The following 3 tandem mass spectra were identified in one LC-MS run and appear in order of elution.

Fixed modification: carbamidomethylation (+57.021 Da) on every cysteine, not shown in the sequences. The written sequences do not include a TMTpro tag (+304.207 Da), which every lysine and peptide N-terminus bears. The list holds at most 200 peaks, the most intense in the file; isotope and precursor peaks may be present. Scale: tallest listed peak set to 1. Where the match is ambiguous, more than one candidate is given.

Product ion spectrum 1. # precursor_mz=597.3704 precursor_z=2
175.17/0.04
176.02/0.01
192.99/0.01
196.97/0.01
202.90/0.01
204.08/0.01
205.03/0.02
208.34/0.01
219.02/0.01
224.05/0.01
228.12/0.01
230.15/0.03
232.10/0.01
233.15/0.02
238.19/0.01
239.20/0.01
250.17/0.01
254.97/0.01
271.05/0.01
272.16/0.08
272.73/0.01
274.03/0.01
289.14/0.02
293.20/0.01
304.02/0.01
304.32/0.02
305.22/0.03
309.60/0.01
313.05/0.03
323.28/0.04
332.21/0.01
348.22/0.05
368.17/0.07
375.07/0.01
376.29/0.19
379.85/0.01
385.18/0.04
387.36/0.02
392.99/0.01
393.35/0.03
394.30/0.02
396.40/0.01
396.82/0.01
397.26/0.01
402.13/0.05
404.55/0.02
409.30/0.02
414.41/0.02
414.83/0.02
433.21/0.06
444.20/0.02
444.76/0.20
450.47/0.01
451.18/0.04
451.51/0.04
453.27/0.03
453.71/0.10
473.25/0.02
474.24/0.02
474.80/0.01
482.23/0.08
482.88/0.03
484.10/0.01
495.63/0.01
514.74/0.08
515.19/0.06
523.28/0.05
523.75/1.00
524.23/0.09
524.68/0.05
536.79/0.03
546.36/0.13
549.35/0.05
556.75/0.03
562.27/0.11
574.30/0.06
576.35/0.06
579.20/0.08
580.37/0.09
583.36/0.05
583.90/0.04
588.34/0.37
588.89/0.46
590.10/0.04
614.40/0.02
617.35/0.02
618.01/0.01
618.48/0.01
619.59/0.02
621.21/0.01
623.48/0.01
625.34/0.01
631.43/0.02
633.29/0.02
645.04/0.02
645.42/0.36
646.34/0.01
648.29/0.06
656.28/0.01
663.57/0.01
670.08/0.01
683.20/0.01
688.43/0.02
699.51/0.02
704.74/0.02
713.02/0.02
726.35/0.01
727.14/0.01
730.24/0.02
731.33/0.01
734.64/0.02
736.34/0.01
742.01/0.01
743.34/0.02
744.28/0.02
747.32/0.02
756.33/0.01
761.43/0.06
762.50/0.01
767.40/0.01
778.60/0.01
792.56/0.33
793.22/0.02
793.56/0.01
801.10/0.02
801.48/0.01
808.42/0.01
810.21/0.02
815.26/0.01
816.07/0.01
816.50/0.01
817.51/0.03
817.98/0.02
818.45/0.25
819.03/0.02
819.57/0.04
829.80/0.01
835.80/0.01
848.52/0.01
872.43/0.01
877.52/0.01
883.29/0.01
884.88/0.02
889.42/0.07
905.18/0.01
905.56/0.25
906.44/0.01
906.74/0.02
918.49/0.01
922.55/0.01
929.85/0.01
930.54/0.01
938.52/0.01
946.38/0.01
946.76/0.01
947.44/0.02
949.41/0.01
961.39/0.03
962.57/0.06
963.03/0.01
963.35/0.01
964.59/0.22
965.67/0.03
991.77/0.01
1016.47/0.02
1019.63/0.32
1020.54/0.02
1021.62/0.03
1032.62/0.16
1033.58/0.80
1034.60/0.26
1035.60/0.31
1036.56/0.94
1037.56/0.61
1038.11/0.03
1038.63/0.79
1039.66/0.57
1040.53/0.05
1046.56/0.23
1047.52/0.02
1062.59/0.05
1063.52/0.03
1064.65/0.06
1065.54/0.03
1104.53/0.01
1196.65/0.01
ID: AGLVFINR, 99%
Elemental formula: C49[13C]7H93N13[15N]2O13
Monoisotopic mass: 1192.7253 Da
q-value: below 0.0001
Peaks accounted for: p-H2O^2+ (588.34), b4 (645.42), b5 (792.56), b7 (1019.63), y7 (818.45), b6 (905.56), b1 (376.29), b3 (546.36), y2-NH3 (272.16), y6 (761.43), y5 (648.29), b2 (433.21), a1 (348.22), y4 (549.35), y1 (175.17), y3-NH3 (385.18), b7 isotope (1020.54), y5-NH3 (631.43), y2 (289.14), b4 isotope (646.34), b6 isotope (906.44), y6 isotope (762.50)

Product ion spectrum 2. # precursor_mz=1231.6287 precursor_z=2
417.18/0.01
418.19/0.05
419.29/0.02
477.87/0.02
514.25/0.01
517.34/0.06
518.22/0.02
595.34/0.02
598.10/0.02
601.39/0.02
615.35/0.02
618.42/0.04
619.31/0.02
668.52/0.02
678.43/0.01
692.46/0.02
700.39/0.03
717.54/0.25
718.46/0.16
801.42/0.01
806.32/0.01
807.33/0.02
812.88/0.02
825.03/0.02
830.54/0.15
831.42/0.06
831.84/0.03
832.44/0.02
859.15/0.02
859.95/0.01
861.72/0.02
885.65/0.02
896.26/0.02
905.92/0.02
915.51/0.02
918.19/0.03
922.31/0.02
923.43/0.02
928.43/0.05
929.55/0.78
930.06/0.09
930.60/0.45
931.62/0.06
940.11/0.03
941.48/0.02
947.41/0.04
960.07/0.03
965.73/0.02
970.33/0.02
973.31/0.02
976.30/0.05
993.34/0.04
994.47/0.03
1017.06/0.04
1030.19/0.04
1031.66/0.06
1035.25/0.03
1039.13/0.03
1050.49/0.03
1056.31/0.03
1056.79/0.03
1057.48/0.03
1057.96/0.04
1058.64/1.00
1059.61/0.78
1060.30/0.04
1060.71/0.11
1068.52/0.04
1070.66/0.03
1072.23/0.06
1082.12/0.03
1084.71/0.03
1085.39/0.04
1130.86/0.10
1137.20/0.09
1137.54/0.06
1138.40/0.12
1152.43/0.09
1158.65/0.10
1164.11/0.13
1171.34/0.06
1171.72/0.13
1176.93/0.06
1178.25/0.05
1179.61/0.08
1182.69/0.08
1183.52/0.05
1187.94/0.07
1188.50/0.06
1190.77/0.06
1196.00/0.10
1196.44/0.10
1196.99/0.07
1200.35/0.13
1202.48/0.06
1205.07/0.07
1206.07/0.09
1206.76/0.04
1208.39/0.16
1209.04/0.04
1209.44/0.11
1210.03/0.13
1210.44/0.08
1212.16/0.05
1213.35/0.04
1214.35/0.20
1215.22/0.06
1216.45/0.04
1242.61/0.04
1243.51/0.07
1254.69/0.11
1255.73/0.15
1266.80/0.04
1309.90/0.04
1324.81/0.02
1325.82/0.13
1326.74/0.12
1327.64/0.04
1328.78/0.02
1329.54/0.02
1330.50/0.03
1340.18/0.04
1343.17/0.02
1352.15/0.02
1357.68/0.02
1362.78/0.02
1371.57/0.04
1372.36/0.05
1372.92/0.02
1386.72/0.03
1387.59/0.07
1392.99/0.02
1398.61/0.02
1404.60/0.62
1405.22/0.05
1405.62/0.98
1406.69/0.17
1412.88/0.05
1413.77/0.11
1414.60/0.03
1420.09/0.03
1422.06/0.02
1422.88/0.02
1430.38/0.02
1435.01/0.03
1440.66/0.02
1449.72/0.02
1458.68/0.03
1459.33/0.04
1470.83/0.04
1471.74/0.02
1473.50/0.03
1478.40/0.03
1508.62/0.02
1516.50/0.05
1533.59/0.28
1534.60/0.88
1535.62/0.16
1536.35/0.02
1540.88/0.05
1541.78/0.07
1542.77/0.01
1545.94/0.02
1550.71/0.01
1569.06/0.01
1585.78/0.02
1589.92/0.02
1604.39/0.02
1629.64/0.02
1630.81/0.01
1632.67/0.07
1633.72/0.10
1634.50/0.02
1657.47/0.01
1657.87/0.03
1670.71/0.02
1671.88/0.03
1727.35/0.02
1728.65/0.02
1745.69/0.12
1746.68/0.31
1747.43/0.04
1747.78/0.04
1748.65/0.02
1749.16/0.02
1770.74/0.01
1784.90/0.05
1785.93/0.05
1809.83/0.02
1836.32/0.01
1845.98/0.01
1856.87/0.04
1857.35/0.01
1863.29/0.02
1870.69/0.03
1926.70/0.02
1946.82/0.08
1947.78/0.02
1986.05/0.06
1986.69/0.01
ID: IVTVLVEPVASGADEAEEGESG, 99%
Elemental formula: C99[13C]7H173N23[15N]2O41
Monoisotopic mass: 2461.2396 Da
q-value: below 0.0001
Peaks accounted for: b7 (1058.64), b7 isotope (1059.61), b6 (929.55), y15 (1404.60), y16 (1533.59), b4 (717.54), y13 (1208.39), b5 (830.54), b10 (1325.82), b10 isotope (1326.74), y18 (1745.69), b9 (1254.69), y17 (1632.67), b2 (517.34), b5 isotope (831.42), b1 (418.19), b15 isotope (1785.93), b15 (1784.90), b13 (1540.88), b11 (1412.88), b3 (618.42), y10 (993.34), y10 isotope (994.47), y9 (922.31), y8 (807.33), b1 isotope (419.29), b2 isotope (518.22)

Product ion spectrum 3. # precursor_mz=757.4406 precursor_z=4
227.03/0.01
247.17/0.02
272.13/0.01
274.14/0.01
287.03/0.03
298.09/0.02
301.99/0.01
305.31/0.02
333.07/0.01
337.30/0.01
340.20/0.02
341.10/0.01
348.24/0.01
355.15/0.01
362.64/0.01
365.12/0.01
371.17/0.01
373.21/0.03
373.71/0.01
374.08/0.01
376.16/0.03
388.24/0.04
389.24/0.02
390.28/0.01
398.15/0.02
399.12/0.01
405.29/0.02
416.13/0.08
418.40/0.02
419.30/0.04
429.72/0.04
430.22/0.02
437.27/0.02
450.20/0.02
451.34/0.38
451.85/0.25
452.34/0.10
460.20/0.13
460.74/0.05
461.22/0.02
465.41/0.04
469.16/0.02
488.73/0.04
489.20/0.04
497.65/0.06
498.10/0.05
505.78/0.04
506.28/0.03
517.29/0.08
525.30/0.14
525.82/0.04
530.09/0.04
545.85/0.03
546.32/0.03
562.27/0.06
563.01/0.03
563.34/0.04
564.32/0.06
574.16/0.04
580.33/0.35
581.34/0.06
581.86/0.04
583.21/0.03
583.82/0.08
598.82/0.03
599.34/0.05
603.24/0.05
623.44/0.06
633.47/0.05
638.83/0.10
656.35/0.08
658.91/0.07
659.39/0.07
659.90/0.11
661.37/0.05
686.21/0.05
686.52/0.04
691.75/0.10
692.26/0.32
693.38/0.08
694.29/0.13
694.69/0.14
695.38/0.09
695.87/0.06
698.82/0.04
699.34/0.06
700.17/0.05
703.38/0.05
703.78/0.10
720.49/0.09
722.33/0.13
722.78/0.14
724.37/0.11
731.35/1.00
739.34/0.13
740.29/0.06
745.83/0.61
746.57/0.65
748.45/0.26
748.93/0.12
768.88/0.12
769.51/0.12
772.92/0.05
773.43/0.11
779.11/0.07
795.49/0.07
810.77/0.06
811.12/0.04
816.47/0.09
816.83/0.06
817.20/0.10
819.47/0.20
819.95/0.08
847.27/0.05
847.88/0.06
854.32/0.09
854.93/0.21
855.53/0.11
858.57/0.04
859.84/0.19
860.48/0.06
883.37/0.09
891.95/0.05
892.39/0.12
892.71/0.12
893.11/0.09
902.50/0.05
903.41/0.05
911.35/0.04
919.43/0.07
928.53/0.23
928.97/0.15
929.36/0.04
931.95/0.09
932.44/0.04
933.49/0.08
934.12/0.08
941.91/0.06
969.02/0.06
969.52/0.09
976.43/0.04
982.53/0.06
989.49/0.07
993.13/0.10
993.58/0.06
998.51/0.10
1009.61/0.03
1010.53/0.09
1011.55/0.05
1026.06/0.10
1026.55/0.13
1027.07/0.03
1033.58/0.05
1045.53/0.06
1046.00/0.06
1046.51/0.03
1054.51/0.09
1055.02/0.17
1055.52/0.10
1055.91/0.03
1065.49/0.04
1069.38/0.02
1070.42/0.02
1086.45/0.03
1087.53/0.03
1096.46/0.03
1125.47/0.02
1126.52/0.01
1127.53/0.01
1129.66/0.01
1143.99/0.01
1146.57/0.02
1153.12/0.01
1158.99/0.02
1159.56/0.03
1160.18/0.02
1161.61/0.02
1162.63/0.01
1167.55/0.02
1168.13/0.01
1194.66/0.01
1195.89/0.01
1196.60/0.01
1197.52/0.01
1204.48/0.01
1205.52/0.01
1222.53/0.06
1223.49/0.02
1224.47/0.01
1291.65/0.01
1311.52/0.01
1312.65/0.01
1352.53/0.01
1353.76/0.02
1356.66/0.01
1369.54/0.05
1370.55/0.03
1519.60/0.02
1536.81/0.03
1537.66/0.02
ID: IVDLLAEKPMFANGPELEK, 99%
Elemental formula: C120[13C]21H231N25[15N]6O38S
Monoisotopic mass: 3025.7344 Da
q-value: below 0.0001
Peaks accounted for: b8^2+ or b4 (745.83), y1 (451.34), y2 (580.33), b14^2+ (1055.02), y5^2+ (460.20), b13^2+ (1026.55), y11^2+ (768.88), b12^2+ (969.52), y10^2+ (720.49), b2 (517.29), y5 (919.43), b5 (858.57), y11 (1536.81), b1 (418.40), y8 (1161.61), y11 isotope (1537.66), y8 isotope (1162.63)

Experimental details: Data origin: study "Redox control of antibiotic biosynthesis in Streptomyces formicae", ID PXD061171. Source organism: Streptomyces formicae. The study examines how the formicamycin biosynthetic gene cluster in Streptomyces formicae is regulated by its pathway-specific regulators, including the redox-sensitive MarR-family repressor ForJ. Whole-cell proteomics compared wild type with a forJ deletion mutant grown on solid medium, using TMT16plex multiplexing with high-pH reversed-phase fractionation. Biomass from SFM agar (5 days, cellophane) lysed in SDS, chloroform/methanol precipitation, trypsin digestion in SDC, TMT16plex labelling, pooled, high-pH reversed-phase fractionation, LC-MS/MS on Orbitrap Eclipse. Proteins were digested with trypsin. Spectra from Orbitrap Eclipse, fragmentation method CID. Fragment masses are of low resolution, good to about 0.5 m/z.